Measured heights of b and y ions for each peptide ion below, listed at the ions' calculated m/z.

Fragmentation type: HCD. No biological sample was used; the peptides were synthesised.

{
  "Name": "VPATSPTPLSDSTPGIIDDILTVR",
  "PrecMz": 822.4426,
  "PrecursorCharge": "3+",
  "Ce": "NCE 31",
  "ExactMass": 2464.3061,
  "ms2": [[1211.699, 999, "y11+"], [944.541, 818, "y8+"], [606.353, 687, "y11++"], [831.457, 659, "y7+"], [654.346, 436, "b7+"], [268.166, 331, "b3+"], [716.430, 326, "y6+"], [1114.647, 300, "y10+"], [175.119, 292, "y1+"], [601.403, 273, "y5+"], [864.483, 189, "b9+"], [1066.542, 167, "b11+"], [1254.621, 158, "b13+"], [1057.625, 155, "y9+"], [488.319, 150, "y4+"], [375.235, 118, "y3+"], [456.245, 74, "b5+"], [197.128, 71, "b2+"], [700.393, 68, "y13++"], [1408.695, 67, "b15+"], [1153.573, 66, "b12+"]]
}

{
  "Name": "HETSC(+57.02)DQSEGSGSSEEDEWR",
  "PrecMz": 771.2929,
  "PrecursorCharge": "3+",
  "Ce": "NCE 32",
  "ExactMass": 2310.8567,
  "ms2": [[1094.438, 999, "y9+"], [734.310, 942, "y5+"], [950.385, 933, "y7+"], [361.198, 903, "y2+"], [1238.492, 858, "y11+"], [858.305, 824, "b7+"], [730.246, 798, "b6+"], [1037.417, 707, "y8+"], [267.109, 693, "b2+"], [863.353, 618, "y6+"], [175.119, 574, "y1+"], [490.241, 569, "y3+"], [605.268, 509, "y4+"], [615.219, 500, "b5+"], [1074.379, 332, "b9+"], [455.188, 325, "b4+"], [1181.471, 313, "y10+"], [945.337, 287, "b8+"], [473.172, 254, "b8++"], [365.627, 235, "b6++"], [368.156, 184, "b3+"], [1131.401, 165, "b10+"], [1454.567, 158, "y13+"], [1367.535, 148, "y12+"], [566.204, 97, "b10++"]]
}

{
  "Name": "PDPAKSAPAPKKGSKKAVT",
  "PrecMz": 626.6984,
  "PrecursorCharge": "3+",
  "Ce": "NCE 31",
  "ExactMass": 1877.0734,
  "ms2": [[833.504, 999, "y17++"], [213.087, 899, "b2+"], [685.412, 587, "y14++"], [749.459, 365, "y15++"], [522.332, 304, "y10++"], [690.414, 264, "y7+"], [606.377, 241, "y12++"], [818.509, 208, "y8+"], [784.978, 202, "y16++"], [641.896, 135, "y13++"], [381.177, 133, "b4+"], [835.431, 111, "b9+"], [623.351, 104, "b13++"], [891.018, 99, "y18++"], [594.840, 95, "b12++"], [794.962, 91, "b16++"], [409.758, 80, "y8++"], [219.134, 76, "y2+"], [120.066, 72, "y1+"], [509.272, 68, "b5+"], [418.266, 63, "y4+"], [1211.747, 60, "y12+"], [830.481, 60, "b17++"], [667.341, 58, "b7+"], [1043.657, 47, "y10+"], [310.140, 45, "b3+"], [530.793, 39, "b11++"], [633.393, 38, "y6+"], [730.915, 36, "b15++"]]
}

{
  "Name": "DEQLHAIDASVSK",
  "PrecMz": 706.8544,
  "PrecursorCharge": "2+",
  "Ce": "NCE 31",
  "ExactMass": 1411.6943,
  "ms2": [[234.145, 999, "y2+"], [927.489, 944, "y9+"], [373.135, 903, "b3+"], [147.113, 626, "y1+"], [790.430, 617, "y8+"], [694.315, 454, "b6+"], [464.248, 408, "y9++"], [245.077, 401, "b2+"], [719.393, 367, "y7+"], [993.464, 331, "b9+"], [922.427, 330, "b8+"], [623.278, 320, "b5+"], [491.282, 317, "y5+"], [807.400, 313, "b7+"], [649.341, 277, "y12++"], [1080.496, 241, "b10+"], [486.219, 208, "b4+"], [1266.596, 205, "b12+"], [1040.573, 185, "y10+"], [606.309, 163, "y6+"], [584.820, 121, "y11++"], [497.235, 107, "b9++"]]
}

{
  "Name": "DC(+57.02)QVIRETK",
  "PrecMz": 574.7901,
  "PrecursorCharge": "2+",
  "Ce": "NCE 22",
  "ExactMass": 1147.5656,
  "ms2": [[517.277, 999, "y8++"], [248.160, 492, "y2+"], [901.420, 478, "b7+"], [646.388, 168, "y5+"], [1002.467, 145, "b8+"], [873.515, 116, "y7+"], [533.304, 111, "y4+"], [503.192, 102, "b4+"], [276.065, 95, "b2+"], [745.457, 94, "y6+"], [147.113, 90, "y1+"], [404.123, 89, "b3+"], [437.261, 31, "y7++"], [501.737, 29, "b8++"], [616.276, 27, "b5+"], [377.203, 21, "y3+"]]
}

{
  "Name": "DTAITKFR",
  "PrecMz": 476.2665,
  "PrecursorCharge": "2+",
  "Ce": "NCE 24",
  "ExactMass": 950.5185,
  "ms2": [[551.330, 999, "y4+"], [368.229, 664, "y6++"], [418.753, 523, "y7++"], [664.414, 462, "y5+"], [735.451, 420, "y6+"], [288.119, 407, "b3+"], [217.082, 215, "b2+"], [450.282, 175, "y3+"], [332.711, 156, "y5++"], [322.187, 103, "y2+"], [401.203, 100, "b4+"], [175.119, 51, "y1+"], [502.251, 47, "b5+"], [276.169, 26, "y4++"], [777.414, 17, "b7+"], [630.346, 4, "b6+"], [836.499, 3, "y7+"]]
}

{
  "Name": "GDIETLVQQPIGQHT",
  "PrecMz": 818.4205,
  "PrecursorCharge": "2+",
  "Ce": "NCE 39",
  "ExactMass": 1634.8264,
  "ms2": [[257.124, 999, "y2+"], [652.341, 684, "y6+"], [286.140, 423, "b3+"], [442.204, 418, "y4+"], [516.230, 134, "b5+"], [555.289, 94, "y5+"], [415.182, 89, "b4+"], [173.056, 86, "b2+"], [1007.527, 63, "y9+"], [385.183, 48, "y3+"], [629.314, 31, "b6+"], [728.383, 23, "b7+"], [908.458, 20, "y8+"], [1120.611, 17, "y10+"], [1221.659, 14, "y11+"], [780.400, 11, "y7+"]]
}

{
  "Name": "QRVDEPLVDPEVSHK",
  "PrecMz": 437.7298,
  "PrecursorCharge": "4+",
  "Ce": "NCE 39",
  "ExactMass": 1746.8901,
  "ms2": [[499.262, 999, "b4+"], [628.305, 678, "b5+"], [696.367, 570, "y6+"], [371.204, 454, "y3+"], [470.272, 387, "y4+"], [284.172, 309, "y2+"], [147.113, 306, "y1+"], [348.687, 299, "y6++"], [599.315, 185, "y5+"], [285.167, 165, "b2+"], [838.442, 154, "b7+"], [811.394, 118, "y7+"], [363.182, 103, "b6++"], [384.235, 84, "b3+"], [910.463, 71, "y8+"], [406.201, 39, "y7++"], [250.135, 39, "b4++"], [725.358, 34, "b6+"], [314.656, 27, "b5++"], [1052.537, 26, "b9+"], [1023.547, 20, "y9+"], [419.725, 15, "b7++"]]
}

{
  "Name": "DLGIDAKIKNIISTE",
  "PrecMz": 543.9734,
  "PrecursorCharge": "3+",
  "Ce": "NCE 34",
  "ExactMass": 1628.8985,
  "ms2": [[148.060, 999, "y1+"], [286.140, 815, "b3+"], [229.118, 779, "b2+"], [249.108, 714, "y2+"], [701.401, 504, "y13++"], [336.140, 242, "y3+"], [616.348, 90, "y11++"], [399.224, 68, "b4+"], [558.835, 60, "y10++"], [917.530, 46, "y8+"], [954.562, 43, "b9+"], [449.224, 43, "y4+"], [804.446, 40, "y7+"], [477.785, 31, "b9++"], [534.806, 30, "b10++"], [672.890, 29, "y12++"], [591.348, 25, "b11++"], [826.467, 21, "b8+"], [523.316, 18, "y9++"], [1045.625, 18, "y9+"], [585.288, 14, "b6+"], [691.406, 13, "b13++"], [1231.689, 12, "y11+"], [647.890, 11, "b12++"], [713.383, 8, "b7+"], [757.943, 7, "y14++"], [676.351, 7, "y6+"], [1116.662, 7, "y10+"]]
}